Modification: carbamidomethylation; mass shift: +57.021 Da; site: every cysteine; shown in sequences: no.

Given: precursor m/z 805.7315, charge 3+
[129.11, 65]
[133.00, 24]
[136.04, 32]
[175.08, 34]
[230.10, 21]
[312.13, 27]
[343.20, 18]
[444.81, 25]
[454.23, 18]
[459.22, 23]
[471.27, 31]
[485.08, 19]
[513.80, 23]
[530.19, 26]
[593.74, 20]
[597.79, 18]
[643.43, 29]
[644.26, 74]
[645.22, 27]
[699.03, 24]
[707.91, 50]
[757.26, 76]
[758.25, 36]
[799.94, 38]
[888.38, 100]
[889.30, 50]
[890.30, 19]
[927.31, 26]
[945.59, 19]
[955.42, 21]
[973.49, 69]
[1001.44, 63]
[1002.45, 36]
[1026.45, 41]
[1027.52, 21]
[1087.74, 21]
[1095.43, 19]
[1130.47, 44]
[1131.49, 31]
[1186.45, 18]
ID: KLTQPEEEACVEIMLNAFHR
Match confidence: confident, 99%
PTMs: only the fixed ones; Elemental formula: C104H167N29O33S2; Share of listed intensity explained: 77%; Bonds covered: 15 of 19; Protein match: Integrator complex subunit 5 (omd, Q9VFS6); Protein positions: 170-189; Organism: Drosophila melanogaster; Order taken from the database: K1-L2, P5-E8
Annotation:
y1 +R	175.08
y2 +H	312.13
y3 +F	459.22
y3(2+)	230.10
y4 +A	530.19
y5 +N	644.26
y6 +L	757.26
y7 +M	888.38
y7(2+)	444.81
y8 +I	1001.44
y9 +E	1130.47
y18(2+)	1087.74
b3 +KLT	343.20
b4 +Q	471.27
b8	955.42
b9 +A	1026.45
b9(2+)	513.80
b10 +C	1186.45
b10(2+)	593.74
b11(2+) +V	643.43
b12(2+) +E	707.91
b4-17	454.23
b12-18(2+)	699.03
prec-18(3+)	799.94
y5 iso1	645.22
y6 iso1	758.25
y7 iso1	889.30
y8 iso1	1002.45
b9 iso1	1027.52
y9 iso1	1131.49

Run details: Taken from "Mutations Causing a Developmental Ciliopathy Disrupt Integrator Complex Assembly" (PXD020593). The study's record names Drosophila melanogaster and Homo sapiens. Sample details: strain: S2. The proteins were cleaved with trypsin. The peptides were measured on Orbitrap Fusion. Fragment tolerance: 0.5 m/z.